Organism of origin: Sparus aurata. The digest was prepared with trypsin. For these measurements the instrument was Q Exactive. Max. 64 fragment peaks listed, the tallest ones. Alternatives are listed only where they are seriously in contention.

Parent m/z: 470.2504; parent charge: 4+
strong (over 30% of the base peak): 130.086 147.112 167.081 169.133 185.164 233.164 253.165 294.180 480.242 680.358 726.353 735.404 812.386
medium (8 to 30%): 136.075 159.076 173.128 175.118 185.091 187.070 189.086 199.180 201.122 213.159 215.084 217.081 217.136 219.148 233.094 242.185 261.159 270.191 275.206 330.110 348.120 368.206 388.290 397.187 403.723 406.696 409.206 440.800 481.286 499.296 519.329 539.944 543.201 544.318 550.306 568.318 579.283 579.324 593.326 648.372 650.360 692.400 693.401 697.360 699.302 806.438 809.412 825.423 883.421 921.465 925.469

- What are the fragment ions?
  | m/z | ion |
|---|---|
| 147.112 | y1 +K |
| 275.206 | y2 +K |
| 388.290 | y3 +L |
| 519.329 | y4 +M |
| 648.372 | y5 +E |
| 735.404 | y6 +S |
| 368.206 | y6^2 |
| 806.438 | y7 +A |
| 403.723 | y7^2 |
| 921.465 | y8 +D |
| 809.412 | y15^2 |
| 539.944 | y15^3 |
| 261.159 | b2 +FI |
| 130.086 | y1-NH3 |
| 233.164 | a2 |
| 330.110 | int. SEM-H2O |
| 348.120 | int. SEM |
| 543.201 | int. PGGSED |

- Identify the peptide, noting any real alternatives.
  FILRPGGSEDASEMLKK - confident, 99%

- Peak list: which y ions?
  y1, y2, y3, y4, y5, y6, y7, y8 and y15.

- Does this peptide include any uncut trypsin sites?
  Missed sites: 1, after K16.

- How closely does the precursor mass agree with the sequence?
  The theoretical value, m/z 470.2502, yields a relative error of +0.4 ppm.

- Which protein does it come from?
  Thimet oligopeptidase (THOP1, A0A671VJU2), residues 674 to 690.